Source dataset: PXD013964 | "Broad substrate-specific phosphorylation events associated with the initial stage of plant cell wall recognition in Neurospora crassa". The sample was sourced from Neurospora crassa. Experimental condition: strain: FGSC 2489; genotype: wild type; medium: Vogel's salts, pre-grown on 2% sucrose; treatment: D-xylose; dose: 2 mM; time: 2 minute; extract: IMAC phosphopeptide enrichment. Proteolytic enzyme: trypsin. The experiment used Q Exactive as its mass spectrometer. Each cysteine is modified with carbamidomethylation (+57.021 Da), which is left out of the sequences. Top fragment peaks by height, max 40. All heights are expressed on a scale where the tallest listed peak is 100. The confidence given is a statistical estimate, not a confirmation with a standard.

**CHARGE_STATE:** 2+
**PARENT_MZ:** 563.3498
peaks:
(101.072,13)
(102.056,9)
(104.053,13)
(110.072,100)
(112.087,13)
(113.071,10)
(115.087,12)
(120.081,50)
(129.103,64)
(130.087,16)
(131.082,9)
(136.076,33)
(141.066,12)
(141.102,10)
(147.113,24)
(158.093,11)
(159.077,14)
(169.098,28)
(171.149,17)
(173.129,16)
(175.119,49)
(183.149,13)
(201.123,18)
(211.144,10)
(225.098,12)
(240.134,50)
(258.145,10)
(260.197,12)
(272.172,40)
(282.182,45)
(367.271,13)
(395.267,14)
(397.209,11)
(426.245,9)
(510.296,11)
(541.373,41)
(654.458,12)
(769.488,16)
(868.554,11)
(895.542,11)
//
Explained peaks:
129.103,y1-H2O
130.087,y1-NH3
131.082,a2
141.066,b2-H2O
147.113,y1
159.077,b2
240.134,b3-H2O
258.145,b3
260.197,y2
282.182,internal IPA
395.267,internal IPAL
397.209,internal DIPA
541.373,y5
654.458,y6
769.488,y7
868.554,y8
Call: GTVVDIPALIK - 0.99
Elemental formula: C52H92N12O15
Calculated mass: 1124.6805 Da
Precursor mass error: +4.0 ppm
Matched intensity: 41%
Protein match: 2-oxoglutarate reductase (NCU01439, Q7RWH3)
Measured neutral mass: 1124.685 Da
Order not fixed by the main ion series: G1-T2, P7-L9